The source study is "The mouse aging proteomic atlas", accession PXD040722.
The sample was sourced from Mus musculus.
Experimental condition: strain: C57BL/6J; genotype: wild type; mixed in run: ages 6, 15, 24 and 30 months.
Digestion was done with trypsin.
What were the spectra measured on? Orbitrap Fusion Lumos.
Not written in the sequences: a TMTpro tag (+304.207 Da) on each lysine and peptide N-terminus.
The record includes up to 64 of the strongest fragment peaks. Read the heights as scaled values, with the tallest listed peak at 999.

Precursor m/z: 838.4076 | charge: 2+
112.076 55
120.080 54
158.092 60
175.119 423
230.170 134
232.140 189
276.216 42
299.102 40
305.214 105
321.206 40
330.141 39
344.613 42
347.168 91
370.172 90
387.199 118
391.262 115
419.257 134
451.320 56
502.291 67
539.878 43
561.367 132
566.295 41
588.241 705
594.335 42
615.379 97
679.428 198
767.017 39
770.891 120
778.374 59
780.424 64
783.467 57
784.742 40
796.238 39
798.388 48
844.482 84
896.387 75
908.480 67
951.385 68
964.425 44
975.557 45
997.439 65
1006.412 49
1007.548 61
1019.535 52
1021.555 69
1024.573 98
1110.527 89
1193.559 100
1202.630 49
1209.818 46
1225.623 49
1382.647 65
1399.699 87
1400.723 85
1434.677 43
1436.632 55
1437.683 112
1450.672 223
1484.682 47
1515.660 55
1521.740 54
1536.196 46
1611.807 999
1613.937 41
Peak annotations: y1 +R (175.12) | y3 +PD (387.20) | y6 +QYW(diox) (896.39) | y7 +T (997.44) | y8 +I (1110.53) | b1 +N (419.26) | b2 +M(ox) (566.30) | b4 +IT (780.42) | b5 +Q (908.48) | y1-NH3 (158.09) | y3-NH3 (370.17) | y4-NH3 (588.24) | y9-CH4SO (1193.56) | b2-CH4SO (502.29) | b3-CH4SO (615.38) | b5-CH4SO (844.48) | b6-CH4SO (1007.55) | b7-CH4SO (1225.62) | b9-NH3 (1484.68) | a1 (391.26) | whole tag (305.21)
Putative IDs:
  NM(ox)ITQYW(diox)PDR [strong, 90%]
PTMs: oxidation on M2 and dioxidation on W7
Molecular formula: C67[13C]7H111N17[15N]2O23S
Calculated mass: 1674.7996 Da
Precursor error: +0.6 ppm
Backbone bonds with an ion: 7 of 9
Protein's organism: Mus musculus
Precursor neutral mass: 1674.801 Da
Order taken from the database: Y6-W7, P8-D9